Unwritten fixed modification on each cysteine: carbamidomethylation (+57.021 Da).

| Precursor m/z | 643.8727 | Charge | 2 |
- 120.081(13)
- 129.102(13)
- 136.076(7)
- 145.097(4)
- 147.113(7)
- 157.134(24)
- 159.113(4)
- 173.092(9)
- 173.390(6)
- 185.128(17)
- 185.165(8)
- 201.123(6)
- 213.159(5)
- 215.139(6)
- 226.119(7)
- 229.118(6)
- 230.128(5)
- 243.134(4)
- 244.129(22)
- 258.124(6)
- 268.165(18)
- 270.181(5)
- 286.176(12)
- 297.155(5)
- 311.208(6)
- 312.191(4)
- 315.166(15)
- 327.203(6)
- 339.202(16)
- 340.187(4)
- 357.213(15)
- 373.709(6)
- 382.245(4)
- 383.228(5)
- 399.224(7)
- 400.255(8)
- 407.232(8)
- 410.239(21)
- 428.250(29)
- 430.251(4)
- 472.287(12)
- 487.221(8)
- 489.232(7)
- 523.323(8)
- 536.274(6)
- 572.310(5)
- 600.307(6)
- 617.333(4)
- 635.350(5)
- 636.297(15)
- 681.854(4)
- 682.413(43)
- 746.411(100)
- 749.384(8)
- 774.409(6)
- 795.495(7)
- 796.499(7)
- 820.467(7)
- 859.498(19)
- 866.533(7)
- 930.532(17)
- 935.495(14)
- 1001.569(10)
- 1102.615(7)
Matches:
1. ALTAAIPLEM[+15.9949]IK: 99%
Mods: oxidation on M10
Theoretical neutral mass: 1285.7316 Da
Error: -0.6 ppm
Bond coverage: 8 of 11
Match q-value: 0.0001
Ions assigned: y1-H2O 129.10, internal TA-CO 145.10, y1 147.11, a2 157.13, internal TA 173.09, b2 185.13, internal LT 215.14, internal TAA-H2O 226.12, internal LE 243.13, internal TAA 244.13, b3-H2O 268.17, b3 286.18, b4-H2O 339.20, internal PLE 340.19, b4 357.21, y6 2+ 373.71, a5 400.26, y3 407.23, b5-H2O 410.24, b5 428.25, y7 2+ 430.25, internal PLEM[+15.9949] 487.22, b6-H2O 523.32, y4 536.27, internal PLEM[+15.9949]I 600.31, y6-CH4SO 682.41, y6 746.41, y7-CH4SO 795.50, y7-CH4SO isotope 796.50, y7 859.50, y8-CH4SO 866.53, y8 930.53, y9 1001.57, y10 1102.62

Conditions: Sample conditions: organism: human gut microbiota; material: fecal microbes (stool). Peptides were generated by digestion with trypsin. Spectra from Orbitrap Fusion, fragmentation method HCD.